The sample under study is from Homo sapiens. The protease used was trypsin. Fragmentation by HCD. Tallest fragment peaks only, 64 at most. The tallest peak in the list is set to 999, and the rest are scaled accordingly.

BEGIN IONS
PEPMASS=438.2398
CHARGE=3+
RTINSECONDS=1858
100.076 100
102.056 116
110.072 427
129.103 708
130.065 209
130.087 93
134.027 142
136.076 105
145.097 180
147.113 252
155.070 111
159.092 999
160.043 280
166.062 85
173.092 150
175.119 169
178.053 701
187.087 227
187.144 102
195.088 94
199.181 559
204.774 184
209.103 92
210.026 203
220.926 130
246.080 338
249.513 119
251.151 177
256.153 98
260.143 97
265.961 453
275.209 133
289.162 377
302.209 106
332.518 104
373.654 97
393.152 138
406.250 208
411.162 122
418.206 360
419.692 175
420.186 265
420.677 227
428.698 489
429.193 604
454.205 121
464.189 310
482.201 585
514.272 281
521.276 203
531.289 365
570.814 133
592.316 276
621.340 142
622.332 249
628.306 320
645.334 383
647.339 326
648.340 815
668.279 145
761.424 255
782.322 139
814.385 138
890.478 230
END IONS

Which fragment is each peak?
* 147.11 = y1+ +K
* 275.21 = y2+ +K
* 406.25 = y3+ +M
* 521.28 = y4+ +D
* 592.32 = y5+ +A
* 890.48 = y8+ +AQV
* 514.27 = y9++ +H
* 570.81 = y10++ +L
* 621.34 = y11++ +T
* 173.09 = b2+ +AT
* 622.33 = b6+
* 129.10 = y1-H2O+
* 130.09 = y1-NH3+
* 145.10 = a2+
* 110.07 = immonium H

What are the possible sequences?
ATLHAQVADMKK
Estimated probability: 0.99